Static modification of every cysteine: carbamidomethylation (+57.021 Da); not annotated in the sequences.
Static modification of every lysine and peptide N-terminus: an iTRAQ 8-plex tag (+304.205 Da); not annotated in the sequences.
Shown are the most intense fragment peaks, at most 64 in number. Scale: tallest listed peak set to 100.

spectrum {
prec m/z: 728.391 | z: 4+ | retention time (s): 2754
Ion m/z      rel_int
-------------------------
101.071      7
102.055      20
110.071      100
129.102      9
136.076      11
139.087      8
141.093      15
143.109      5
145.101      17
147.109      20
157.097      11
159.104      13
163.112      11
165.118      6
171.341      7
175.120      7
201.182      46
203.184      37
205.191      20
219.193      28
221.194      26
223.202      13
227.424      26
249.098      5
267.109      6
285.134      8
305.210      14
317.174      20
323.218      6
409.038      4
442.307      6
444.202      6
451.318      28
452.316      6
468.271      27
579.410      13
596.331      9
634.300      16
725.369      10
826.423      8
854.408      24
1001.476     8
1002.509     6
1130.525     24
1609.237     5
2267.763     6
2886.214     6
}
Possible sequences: {"YQEEFEHFQQELDKK": "confident, 99%"}
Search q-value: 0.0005
Precursor neutral mass: 2909.535 Da
Residues whose order the peaks leave open: F8-D13
Peak labels: 101.071 (Imm-Q), 102.055 (Imm-E), 110.071 (Imm-H), 136.076 (Imm-Y), 305.210 (tag ion), 442.307 (y2++), 451.318 (y1), 468.271 (b1), 596.331 (b2), 634.300 (b7++), 725.369 (b3), 854.408 (b4), 1001.476 (b5), 1130.525 (b6)

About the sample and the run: The analysed material came from Capra hircus. Sample details: strain: Anhui white goat; material: ovary; itraq mix: prepubertal and pubertal ovaries. Digestion of the proteins employed trypsin. Tandem mass spectra were obtained on Q Exactive HF.